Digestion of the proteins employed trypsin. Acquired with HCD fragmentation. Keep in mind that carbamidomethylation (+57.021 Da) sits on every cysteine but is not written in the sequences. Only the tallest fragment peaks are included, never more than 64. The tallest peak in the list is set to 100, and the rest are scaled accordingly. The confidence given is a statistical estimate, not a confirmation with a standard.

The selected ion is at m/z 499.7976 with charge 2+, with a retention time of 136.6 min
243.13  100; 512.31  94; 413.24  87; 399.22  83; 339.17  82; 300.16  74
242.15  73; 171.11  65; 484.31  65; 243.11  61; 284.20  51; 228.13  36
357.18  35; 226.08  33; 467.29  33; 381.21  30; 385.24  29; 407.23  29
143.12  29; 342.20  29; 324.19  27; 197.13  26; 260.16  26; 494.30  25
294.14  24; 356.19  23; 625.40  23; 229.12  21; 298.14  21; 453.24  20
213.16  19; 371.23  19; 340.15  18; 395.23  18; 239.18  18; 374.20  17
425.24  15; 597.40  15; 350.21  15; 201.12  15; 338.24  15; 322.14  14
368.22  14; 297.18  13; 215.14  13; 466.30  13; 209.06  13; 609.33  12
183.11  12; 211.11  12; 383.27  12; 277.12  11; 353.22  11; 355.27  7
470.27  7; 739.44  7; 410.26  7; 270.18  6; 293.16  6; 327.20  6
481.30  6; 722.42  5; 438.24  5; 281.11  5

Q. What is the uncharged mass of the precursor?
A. 997.581 Da, found by subtracting 1.00728 from the m/z and multiplying the difference by 2.

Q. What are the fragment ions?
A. [(260.16, "y(2)"), (374.20, "y(3)"), (171.11, "b(2)"), (284.20, "b(3)"), (413.24, "b(4)"), (512.31, "b(5)"), (625.40, "b(6)"), (739.44, "b(7)"), (242.15, "y(2)-H2O"), (243.13, "y(2)-NH3"), (356.19, "y(3)-H2O"), (357.18, "y(3)-NH3"), (470.27, "y(4)-NH3"), (395.23, "b(4)-H2O"), (494.30, "b(5)-H2O"), (722.42, "b(7)-NH3"), (143.12, "a(2)"), (385.24, "a(4)"), (484.31, "a(5)"), (597.40, "a(6)"), (300.16, "int GLE"), (324.19, "int LEV-H2O"), (327.20, "int VLN"), (342.20, "int LEV"), (399.22, "int GLEV")]

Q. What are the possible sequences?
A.
#1 LGLEVLNQL, 99%

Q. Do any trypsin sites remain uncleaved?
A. Missed sites: 0.

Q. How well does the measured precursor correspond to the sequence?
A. Theory gives m/z 499.7977; the error is then -0.1 ppm.